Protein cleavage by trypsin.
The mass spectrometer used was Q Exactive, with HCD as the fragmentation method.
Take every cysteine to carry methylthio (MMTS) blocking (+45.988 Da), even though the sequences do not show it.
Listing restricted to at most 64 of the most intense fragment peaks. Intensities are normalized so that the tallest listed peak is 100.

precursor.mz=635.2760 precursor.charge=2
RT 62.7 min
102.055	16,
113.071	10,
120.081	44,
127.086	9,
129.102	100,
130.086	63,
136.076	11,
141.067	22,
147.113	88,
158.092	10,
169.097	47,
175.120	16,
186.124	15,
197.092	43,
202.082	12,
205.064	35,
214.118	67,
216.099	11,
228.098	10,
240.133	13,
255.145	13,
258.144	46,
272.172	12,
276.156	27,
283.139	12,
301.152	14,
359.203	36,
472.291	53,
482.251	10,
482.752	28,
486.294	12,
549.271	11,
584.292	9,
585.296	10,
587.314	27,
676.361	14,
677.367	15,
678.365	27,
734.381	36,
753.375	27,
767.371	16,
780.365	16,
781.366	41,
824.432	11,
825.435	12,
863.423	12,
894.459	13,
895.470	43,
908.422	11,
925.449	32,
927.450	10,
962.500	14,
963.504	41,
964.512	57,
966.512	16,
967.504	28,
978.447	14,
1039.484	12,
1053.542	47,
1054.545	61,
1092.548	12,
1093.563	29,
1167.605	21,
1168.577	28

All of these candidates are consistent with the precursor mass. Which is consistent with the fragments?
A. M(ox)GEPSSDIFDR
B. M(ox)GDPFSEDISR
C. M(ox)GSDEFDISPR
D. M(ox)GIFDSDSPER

Answer C: M(ox)GSDEFDISPR. Matched fragment ions of the b and y series: 2 for A, 2 for B, 9 for C and 2 for D.

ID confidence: very high
Peak labels:
y1	175.120
y2	272.172
y3	359.203
y4	472.291
y5	587.314
y6	734.381
y7	863.423
y8	978.447
b2	205.064
y1-NH3	158.092
y2-NH3	255.145
b2-CH4SO	141.067
b3-CH4SO	228.098
E immonium	102.055
F immonium	120.081